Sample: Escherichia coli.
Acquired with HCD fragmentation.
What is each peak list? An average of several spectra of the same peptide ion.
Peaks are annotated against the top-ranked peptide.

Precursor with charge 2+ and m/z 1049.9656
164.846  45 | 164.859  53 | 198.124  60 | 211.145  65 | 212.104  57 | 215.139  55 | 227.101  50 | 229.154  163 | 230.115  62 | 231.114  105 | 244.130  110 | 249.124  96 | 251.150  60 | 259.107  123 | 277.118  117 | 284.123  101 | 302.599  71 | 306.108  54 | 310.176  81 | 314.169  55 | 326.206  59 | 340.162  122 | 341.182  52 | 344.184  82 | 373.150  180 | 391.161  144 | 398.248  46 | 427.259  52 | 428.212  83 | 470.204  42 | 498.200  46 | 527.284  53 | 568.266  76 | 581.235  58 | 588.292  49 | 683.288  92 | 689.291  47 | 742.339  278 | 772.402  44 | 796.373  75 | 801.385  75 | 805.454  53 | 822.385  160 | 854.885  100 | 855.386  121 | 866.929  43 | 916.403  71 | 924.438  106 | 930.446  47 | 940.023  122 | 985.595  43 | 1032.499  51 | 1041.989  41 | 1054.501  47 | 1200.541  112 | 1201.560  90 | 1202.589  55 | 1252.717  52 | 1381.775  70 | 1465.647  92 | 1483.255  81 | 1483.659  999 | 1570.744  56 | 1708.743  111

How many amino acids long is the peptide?
17 residues.

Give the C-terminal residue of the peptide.
It is lysine (K).

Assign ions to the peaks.
internal NP (212.104) | a2 (249.124) | b2-H2O (259.107) | b2 (277.118) | internal PGE (284.123) | y2 (310.176) | internal NPQ (340.162) | b3-H2O (373.150) | b3 (391.161) | b4-H2O (470.204) | y4 (568.266) | y5 (683.288) | y12++ (742.339) | y6 (796.373) | y14++ (854.885) | y14++ isotope (855.386) | y7 (924.438) | y9 (1200.541) | y9 isotope (1201.560) | y12-H2O (1465.647) | y12 (1483.659)

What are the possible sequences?
EFNPQPGEFEQIDEEYK
Chance of being right: 99%
Other candidates: none in contention

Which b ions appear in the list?
b2 and b3.